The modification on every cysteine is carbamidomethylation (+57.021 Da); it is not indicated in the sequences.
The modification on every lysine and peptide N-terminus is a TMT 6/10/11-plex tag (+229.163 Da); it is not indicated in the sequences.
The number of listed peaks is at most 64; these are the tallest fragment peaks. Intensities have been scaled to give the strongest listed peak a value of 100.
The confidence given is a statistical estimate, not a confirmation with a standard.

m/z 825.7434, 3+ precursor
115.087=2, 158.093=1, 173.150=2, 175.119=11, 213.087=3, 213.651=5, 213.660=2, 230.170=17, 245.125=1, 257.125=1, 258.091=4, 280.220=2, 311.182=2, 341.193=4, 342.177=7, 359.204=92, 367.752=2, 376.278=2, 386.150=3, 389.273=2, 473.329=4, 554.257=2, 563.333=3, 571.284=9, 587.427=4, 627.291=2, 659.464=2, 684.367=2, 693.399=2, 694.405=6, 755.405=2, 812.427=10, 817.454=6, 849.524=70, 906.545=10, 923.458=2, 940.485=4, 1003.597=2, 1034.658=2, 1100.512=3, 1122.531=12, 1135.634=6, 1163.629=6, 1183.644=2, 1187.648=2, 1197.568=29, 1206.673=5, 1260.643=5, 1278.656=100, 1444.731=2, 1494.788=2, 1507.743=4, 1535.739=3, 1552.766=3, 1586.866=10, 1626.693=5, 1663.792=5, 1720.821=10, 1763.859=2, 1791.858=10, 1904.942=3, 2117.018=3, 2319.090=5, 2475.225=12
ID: KFDGPCDPCQGALPDPSR (confidence 99%)
Bonds covered: 15 of 17
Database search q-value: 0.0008
Protein: Agrin (AGRN, O00468)
Protein positions: 312-329
Protein's organism: Homo sapiens
Measured neutral mass: 2474.208 Da
Fragment matches:
1278.656 → b7
359.204 → y3
849.524 → b3
1197.568 → y11
230.170 → cleaved tag
2475.225 → parent
175.119 → y1
1720.821 → b11
812.427 → y8
1791.858 → b12
906.545 → b4
571.284 → y5
342.177 → y3-NH3
1135.634 → a6
1163.629 → b6
1260.643 → b7-H2O
1626.693 → y15
1663.792 → b10
341.193 → y3-H2O
587.427 → b1
940.485 → y9
258.091 → int(PC)
1507.743 → a9
1904.942 → b13
213.087 → int(DP)
1100.512 → y10
1535.739 → b9
386.150 → int(PCQ)
2117.018 → b15
755.405 → y7
923.458 → y9-NH3
554.257 → y5-NH3
1763.859 → a12
684.367 → y6
1003.597 → b5
627.291 → int(PCQGAL)
367.752 → b2++
158.093 → y1-NH3
245.125 → y2-NH3
257.125 → int(QGA)

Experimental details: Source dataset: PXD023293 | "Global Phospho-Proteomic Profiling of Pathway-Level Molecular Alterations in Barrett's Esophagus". The specimen is from Homo sapiens. The sample: material: esophageal biopsy; multiplexed: Barrett's esophagus, paired adjacent normal and non-Barrett's control biopsies. The peptides come from proteins digested with trypsin. Instrument used: Q Exactive HF-X. Peaks come from MaxQuant's processed lists, in which most multiply charged fragments are given as 1+.